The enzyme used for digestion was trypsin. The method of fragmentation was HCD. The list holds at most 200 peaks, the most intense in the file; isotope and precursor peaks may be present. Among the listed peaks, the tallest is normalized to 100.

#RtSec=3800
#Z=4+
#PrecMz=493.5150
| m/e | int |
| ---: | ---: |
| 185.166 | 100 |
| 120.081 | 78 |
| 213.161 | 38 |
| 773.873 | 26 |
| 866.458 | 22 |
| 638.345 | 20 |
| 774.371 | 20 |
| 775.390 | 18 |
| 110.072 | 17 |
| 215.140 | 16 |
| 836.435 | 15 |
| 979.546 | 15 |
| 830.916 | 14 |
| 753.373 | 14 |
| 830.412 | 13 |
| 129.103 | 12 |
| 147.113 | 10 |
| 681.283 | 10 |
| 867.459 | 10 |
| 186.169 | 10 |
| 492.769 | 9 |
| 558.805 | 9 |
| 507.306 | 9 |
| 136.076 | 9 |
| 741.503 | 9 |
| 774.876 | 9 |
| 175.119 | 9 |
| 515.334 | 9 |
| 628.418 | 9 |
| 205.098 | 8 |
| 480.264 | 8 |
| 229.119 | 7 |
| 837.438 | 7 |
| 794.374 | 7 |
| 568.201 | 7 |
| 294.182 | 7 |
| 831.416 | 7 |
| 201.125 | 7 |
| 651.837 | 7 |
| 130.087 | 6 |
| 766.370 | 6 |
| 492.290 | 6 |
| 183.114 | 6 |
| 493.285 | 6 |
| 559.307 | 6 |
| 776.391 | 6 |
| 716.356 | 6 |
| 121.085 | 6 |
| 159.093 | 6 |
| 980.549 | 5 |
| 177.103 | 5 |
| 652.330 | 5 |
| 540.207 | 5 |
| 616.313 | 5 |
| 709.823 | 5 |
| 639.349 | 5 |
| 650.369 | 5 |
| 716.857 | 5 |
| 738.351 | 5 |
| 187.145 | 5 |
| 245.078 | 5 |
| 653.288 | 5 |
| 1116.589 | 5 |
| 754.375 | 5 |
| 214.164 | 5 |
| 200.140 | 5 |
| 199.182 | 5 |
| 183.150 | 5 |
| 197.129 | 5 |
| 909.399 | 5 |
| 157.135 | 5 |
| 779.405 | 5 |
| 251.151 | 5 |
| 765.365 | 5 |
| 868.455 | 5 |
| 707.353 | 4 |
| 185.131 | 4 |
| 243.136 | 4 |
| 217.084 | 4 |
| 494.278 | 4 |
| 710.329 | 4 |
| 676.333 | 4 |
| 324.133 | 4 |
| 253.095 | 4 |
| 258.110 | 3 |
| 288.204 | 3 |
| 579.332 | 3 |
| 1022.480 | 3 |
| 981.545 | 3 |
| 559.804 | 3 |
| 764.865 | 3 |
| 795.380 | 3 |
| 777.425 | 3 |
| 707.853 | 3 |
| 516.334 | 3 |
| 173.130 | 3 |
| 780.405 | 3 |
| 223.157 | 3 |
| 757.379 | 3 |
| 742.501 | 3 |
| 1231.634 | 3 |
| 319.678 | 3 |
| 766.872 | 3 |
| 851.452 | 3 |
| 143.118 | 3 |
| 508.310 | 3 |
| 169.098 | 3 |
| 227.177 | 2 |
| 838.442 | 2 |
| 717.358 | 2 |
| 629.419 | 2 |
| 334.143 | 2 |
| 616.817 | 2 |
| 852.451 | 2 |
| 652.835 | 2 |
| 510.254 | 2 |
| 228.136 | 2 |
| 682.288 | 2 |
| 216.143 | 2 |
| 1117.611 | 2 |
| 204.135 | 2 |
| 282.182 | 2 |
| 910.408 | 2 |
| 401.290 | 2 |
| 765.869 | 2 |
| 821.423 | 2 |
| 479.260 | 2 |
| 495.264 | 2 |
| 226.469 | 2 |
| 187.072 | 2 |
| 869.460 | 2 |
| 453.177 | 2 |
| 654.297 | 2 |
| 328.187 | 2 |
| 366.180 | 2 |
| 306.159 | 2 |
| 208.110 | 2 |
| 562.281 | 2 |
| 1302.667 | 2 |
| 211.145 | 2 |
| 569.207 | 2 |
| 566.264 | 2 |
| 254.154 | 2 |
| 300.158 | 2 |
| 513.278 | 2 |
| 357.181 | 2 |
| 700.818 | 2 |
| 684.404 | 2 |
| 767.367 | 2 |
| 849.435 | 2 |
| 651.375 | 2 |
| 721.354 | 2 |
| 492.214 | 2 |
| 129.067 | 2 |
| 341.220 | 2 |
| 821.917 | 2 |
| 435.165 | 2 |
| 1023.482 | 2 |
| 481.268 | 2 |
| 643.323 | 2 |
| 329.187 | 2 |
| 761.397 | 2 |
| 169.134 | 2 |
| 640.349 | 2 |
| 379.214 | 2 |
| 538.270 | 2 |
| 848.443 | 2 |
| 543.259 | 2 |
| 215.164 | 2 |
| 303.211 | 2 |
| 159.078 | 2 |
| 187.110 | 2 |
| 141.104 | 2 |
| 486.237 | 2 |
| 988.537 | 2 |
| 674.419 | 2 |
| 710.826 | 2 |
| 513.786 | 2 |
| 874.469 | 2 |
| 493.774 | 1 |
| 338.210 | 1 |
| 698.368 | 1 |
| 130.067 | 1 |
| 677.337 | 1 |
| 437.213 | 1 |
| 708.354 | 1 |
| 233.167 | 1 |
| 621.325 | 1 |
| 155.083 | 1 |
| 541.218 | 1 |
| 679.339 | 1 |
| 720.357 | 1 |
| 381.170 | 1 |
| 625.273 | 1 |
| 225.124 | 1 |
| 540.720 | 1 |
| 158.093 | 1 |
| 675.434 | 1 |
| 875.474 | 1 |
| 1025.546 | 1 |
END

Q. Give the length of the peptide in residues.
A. Residues: 17.

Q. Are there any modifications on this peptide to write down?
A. Modifications to report: none.

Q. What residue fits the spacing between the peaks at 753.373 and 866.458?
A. Taking the difference yields 113.085, in agreement with leucine or isoleucine (L/I), residue mass 113.084.

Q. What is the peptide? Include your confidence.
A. VLVLDEADHLLDMGFRK
Match confidence: 99%

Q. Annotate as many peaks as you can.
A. a2+ = 185.166, Imm-F = 120.081, b2+ = 213.161, y13++ = 773.873, y7+ = 866.458, y5+ = 638.345, y13++ isotope = 774.371, Imm-H = 110.072, y8+ = 979.546, y14++ isotope = 830.916, y6+ = 753.373, y14++ = 830.412, y1-H2O+ = 129.103, y1+ = 147.113, y7+ isotope = 867.459, a2+ isotope = 186.169, y9++ = 558.805, y4+ = 507.306, y13++ 2nd isotope = 774.876, internal-GF = 205.098, internal-LD = 229.119, y14++ 2nd isotope = 831.416, internal-LD-CO = 201.125, y11++ = 651.837, y1-NH3+ = 130.087, y9++ isotope = 559.307, y12++ = 716.356, Imm-F isotope = 121.085, y8+ isotope = 980.549, internal-GF-CO = 177.103, y10++ = 616.313, y5+ isotope = 639.349, y12++ isotope = 716.857, internal-DE = 245.078, y9+ = 1116.589, y6+ isotope = 754.375, b2+ isotope = 214.164, internal-LL-CO = 199.182, internal-HL = 251.151, y13-NH3++ = 765.365, y7+ 2nd isotope = 868.455, y12-H2O++ = 707.353, internal-DE-CO = 217.084, internal-ADH = 324.133, internal-DH = 253.095, y8+ 2nd isotope = 981.545, y9++ 2nd isotope = 559.804, y13-H2O++ = 764.865, y12-H2O++ isotope = 707.853, internal-HL-CO = 223.157, y10+ = 1231.634, y5++ = 319.678, y4+ isotope = 508.310, internal-LL = 227.177, y12++ 2nd isotope = 717.358, y10++ isotope = 616.817, y13-NH3++ isotope = 765.869, internal-DHLL = 479.260, internal-AD = 187.072, y7+ 3rd isotope = 869.460, internal-EADH = 453.177, internal-VLD = 328.187, internal-DHL = 366.180, y11+ = 1302.667, y4++ = 254.154, y7-NH3+ = 849.435, y11-NH3++ = 643.323, b14++ = 761.397, y5+ 2nd isotope = 640.349, y7-H2O+ = 848.443, y2+ = 303.211, internal-AD-CO = 159.078, internal-ADHL = 437.213, y12-H2O++ 2nd isotope = 708.354, y5-NH3+ = 621.325